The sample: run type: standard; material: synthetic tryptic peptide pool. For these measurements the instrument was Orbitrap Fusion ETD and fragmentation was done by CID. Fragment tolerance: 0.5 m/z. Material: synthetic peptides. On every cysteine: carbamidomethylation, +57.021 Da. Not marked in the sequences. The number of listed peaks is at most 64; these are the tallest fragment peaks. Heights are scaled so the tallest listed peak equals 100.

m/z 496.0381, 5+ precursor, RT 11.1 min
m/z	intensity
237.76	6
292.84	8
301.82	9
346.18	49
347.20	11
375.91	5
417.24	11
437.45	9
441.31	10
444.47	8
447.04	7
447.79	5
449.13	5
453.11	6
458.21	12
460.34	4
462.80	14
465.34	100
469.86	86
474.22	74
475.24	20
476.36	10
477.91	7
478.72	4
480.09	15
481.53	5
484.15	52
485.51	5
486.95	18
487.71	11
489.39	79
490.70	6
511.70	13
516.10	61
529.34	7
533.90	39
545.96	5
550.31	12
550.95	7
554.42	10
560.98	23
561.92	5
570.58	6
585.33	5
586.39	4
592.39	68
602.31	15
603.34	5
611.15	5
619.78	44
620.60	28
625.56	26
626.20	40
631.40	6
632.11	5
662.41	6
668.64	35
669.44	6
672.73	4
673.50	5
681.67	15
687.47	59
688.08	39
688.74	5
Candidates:
* HM[Oxidation]VTHKPGTDQHQM[Oxidation]LTQGAGNR (95%)
PTMs: oxidation on M2 and oxidation on M14
Elemental formula: C100H162N36O34S2
Theoretical neutral mass: 2475.1496 Da
Bond coverage: 7 of 21
Neutral mass: 2475.154 Da
Residues whose order the peaks leave open: H1-D10, Q11-H12, Q13-M14, L15-T16, G20-R22
Annotated peaks:
y(6)^2 301.82
y(3) 346.18
y(4) 417.24
b(12)^3 462.80
y(5) 474.22
y(5) isotope 475.24
b(14)^3 554.42
b(10)^2 560.98
y(6) 602.31
y(6) isotope 603.34
b(17)^3 668.64
b(18)^3 687.47